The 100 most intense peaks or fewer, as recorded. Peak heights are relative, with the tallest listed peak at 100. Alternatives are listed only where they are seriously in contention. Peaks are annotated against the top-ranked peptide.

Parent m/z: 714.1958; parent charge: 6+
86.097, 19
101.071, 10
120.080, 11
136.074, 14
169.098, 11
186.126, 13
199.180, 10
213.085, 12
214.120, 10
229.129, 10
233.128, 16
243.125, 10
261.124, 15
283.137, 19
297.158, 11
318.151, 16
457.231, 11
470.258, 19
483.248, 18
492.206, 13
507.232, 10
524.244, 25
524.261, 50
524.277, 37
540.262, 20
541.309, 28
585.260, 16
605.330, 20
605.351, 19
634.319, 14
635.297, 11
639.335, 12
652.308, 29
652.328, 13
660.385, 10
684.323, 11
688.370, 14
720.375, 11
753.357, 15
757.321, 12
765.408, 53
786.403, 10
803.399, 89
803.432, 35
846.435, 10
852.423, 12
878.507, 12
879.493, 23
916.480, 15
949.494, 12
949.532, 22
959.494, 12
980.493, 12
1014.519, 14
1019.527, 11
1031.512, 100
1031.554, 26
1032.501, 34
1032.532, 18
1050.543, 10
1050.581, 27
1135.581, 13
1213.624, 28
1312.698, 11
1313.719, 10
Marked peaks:
524.261,y4
652.308,y5
765.408,y6
949.532,y8
1050.581,y9
1213.624,y10
1312.698,y11
1135.581,y21²⁺
541.309,b5
688.370,b6
803.399,b7
916.480,b8
1031.512,b9
507.232,y4-NH3
635.297,y5-NH3
318.151,y5-NH3²⁺
524.277,b5-NH3
660.385,a6
169.098,internal-PA
213.085,internal-DP
214.120,internal-VN
233.128,internal-PY-CO
261.124,internal-PY
297.158,internal-PAQ
492.206,internal-PYSGS
86.097,immonium L/I
101.071,immonium Q
120.080,immonium F
136.074,immonium Y
Rank 1: RALEAFDLDPAQWGVNVQPYSGSPANLAVYTALLQPHDR
Match probability: 90%
Close rivals: nothing close
Modifications: none
Formula: C193H291N53O58
Calculated monoisotopic mass: 4279.1451 Da
Error: -3.2 ppm
Intensity explained: 56%
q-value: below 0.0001
Taxon: Homo sapiens

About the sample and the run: The sample was prepared from Homo sapiens. The sample: material: induced pluripotent stem cells; strain: 32R1-P32. The protease used was trypsin. Instrument of acquisition: TripleTOF 5600.